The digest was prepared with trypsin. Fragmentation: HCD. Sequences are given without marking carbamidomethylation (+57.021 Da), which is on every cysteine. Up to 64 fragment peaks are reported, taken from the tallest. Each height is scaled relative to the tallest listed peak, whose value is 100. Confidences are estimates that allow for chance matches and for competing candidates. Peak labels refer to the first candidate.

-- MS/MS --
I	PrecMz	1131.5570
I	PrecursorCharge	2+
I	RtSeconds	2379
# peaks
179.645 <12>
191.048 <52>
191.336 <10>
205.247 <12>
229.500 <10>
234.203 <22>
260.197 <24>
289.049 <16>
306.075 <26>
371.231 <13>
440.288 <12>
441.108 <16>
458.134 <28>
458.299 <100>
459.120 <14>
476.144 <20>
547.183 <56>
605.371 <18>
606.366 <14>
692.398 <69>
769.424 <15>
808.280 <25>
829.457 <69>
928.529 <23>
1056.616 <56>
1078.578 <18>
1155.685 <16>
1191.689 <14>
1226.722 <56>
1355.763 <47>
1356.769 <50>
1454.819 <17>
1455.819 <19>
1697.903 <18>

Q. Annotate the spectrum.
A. 191.048 b(1); 260.197 y(2); 306.075 b(2); 440.288 y(4)-H2O; 458.299 y(4); 476.144 b(4)-H2O; 547.183 b(5)-H2O; 605.371 y(5); 692.398 y(6); 808.280 b(7); 829.457 y(7); 928.529 y(8); 1056.616 y(9); 1155.685 y(10); 1226.722 y(11); 1355.763 y(12); 1356.769 y(12) isotope; 1454.819 y(13); 1455.819 y(13) isotope; 1697.903 y(15)

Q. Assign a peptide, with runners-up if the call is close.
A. [Carbamyl]-M[Oxidation]DSTANEVEAVKVHSFPTLK, very high, 99%

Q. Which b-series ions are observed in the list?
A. b1, b2 and b7.

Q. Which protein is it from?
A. Protein disulfide-isomerase (P4HB, P07237), residues 425 to 444.

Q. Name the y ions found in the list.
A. y2, y4, y5, y6, y7, y8, y9, y10, y11, y12, y13 and y15.